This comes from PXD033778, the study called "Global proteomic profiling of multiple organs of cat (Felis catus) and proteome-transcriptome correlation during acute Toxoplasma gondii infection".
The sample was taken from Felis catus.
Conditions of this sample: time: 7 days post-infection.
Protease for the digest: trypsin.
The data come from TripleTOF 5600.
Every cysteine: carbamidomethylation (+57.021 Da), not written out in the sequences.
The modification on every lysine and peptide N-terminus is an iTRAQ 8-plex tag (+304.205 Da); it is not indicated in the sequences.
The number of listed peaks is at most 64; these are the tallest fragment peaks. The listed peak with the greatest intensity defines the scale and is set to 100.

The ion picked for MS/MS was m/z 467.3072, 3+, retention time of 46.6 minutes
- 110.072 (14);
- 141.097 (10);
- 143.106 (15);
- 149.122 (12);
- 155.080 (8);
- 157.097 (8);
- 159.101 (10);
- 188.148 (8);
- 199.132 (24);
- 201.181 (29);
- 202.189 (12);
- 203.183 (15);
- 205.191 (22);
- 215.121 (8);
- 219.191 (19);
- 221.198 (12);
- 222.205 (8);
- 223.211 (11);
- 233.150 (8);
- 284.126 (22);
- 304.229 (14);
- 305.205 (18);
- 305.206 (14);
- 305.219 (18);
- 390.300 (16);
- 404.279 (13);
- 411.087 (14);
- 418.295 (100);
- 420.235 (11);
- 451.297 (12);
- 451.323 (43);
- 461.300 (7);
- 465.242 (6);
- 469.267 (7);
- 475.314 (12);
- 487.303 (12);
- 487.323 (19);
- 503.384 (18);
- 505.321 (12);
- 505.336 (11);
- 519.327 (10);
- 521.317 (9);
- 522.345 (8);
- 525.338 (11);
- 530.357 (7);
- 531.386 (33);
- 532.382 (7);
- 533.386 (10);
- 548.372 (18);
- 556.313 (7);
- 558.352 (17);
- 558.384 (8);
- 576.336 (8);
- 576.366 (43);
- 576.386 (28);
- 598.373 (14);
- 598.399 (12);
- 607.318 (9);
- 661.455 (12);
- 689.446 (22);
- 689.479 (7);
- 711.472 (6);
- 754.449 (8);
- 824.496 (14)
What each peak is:
451.323  y1 +K
711.472  y3 +LF
418.295  b1 +L
505.321  b2 +S
576.366  b3 +A
689.446  b4 +L
487.323  b2-H2O
558.352  b3-H2O
390.300  a1
548.372  a3
661.455  a4
461.300  parent-H2O+++
Rank 1: LSALLFK, 0.45 or LSAILFK, 0.45
I/L variants: identical fragment masses.
Neutral mass: 1398.900 Da